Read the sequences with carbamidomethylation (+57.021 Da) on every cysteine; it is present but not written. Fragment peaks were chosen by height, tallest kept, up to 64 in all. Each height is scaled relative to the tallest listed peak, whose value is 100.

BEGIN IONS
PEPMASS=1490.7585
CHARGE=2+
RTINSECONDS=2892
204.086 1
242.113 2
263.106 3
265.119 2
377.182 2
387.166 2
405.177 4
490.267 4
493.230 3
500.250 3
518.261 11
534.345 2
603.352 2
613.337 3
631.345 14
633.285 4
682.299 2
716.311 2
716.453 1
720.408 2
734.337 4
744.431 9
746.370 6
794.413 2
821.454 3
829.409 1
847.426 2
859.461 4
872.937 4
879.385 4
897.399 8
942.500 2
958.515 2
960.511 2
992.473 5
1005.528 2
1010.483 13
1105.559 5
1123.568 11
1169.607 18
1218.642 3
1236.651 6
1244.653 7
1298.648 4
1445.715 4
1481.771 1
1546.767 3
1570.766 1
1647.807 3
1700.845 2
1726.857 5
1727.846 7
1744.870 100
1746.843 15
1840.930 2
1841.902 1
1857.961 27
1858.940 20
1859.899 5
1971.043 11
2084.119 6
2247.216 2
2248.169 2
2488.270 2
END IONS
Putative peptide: YTLDPGSYLIIPTTFEPNHTGEFIVR (confidence 0.99)
Mods: none; Elemental formula: C139H206N32O41; Calculated mass: 2979.5018 Da; Share of listed intensity explained: 74%; Precursor neutral mass: 2979.502 Da; Residues the ladder does not order: Y1-T2, L3-D4, P5-S7, P17-N18, G21-E22, F23-R26
Fragment matches: 534.345: y4; 720.408: y6 +GE; 821.454: y7 +T; 958.515: y8 +H; 1169.607: y10 +PN; 1298.648: y11 +E; 1445.715: y12 +F; 1546.767: y13 +T; 1647.807: y14 +T; 1744.870: y15 +P; 872.937: y15(2+); 1857.961: y16 +I; 1971.043: y17 +I; 2084.119: y18 +L; 2488.270: y22; 1244.653: y22(2+); 265.119: b2 +YT; 493.230: b4 +LD; 734.337: b7 +PGS; 897.399: b8 +Y; 1010.483: b9 +L; 1123.568: b10 +I; 1236.651: b11 +I; 1726.857: y15-H2O; 1727.846: y15-NH3; 1840.930: y16-NH3; 879.385: b8-H2O; 992.473: b9-H2O; 1105.559: b10-H2O; 1218.642: b11-H2O; 1481.771: precursor-H2O(2+); 242.113: internal PGS; 405.177: internal PGSY; 518.261: internal PGSYL; 631.345: internal PGSYLI

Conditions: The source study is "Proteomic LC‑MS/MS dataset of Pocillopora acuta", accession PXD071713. In terms of species, the sample is from Pocillopora acuta. Pools of 10 larvae extracted with TFA and neutralised with Tris, reduced (TCEP), alkylated (chloroacetamide), trypsin-digested and C18-desalted. NanoLC on CSH C18 with a 45 min gradient, Q Exactive HF, positive ESI, Top20 DDA. Digestion was done with trypsin. Peptides were fragmented with HCD and the spectra were recorded on Q Exactive HF.